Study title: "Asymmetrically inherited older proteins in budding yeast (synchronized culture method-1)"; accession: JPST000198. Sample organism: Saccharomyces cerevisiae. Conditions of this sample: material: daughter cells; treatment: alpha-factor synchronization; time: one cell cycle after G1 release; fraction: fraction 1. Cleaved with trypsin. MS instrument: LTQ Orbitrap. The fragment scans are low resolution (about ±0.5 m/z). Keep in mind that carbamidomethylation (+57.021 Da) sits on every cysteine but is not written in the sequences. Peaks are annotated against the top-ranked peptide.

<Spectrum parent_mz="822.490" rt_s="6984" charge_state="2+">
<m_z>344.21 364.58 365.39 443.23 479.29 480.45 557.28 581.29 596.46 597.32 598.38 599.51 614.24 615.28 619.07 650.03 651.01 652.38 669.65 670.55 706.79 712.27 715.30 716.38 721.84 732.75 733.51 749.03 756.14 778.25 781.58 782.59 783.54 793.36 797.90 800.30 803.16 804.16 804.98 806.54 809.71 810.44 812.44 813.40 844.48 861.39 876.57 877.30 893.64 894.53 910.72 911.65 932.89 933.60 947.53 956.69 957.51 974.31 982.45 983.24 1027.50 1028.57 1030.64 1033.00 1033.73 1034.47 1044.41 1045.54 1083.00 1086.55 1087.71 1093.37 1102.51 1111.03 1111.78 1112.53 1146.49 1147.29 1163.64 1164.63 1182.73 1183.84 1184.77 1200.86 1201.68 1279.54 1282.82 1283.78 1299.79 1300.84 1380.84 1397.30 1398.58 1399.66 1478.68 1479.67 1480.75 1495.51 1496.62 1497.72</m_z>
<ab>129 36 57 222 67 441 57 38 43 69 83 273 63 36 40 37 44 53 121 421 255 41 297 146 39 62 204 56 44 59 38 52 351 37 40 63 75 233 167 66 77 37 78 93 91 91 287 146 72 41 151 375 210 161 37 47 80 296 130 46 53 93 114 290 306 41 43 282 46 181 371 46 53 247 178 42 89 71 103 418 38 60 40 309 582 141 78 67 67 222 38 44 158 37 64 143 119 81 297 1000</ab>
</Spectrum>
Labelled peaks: 670.55 is y7+, 911.65 is y10+, 715.30 is b8-H2O+, 1045.54 is b12+, 599.51 is y6+, 733.51 is b8+, 716.38 is b8-H2O+ isotope, 813.40 is precursor-H2O++, 893.64 is y10-H2O+, 1027.50 is b12-H2O+, 1102.51 is b13+, 956.69 is b11-H2O+, 894.53 is y10-H2O+ isotope
Peptide: LFGVTAGSAAVAGALLLL
Assignment confidence: 90%
PTMs: none; Formula: C77H130N18O21; Bond coverage: 4 of 17; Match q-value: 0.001; Neutral mass: 1642.965 Da; Stretches of unproven order: L1-S8, A9-V11, A14-L18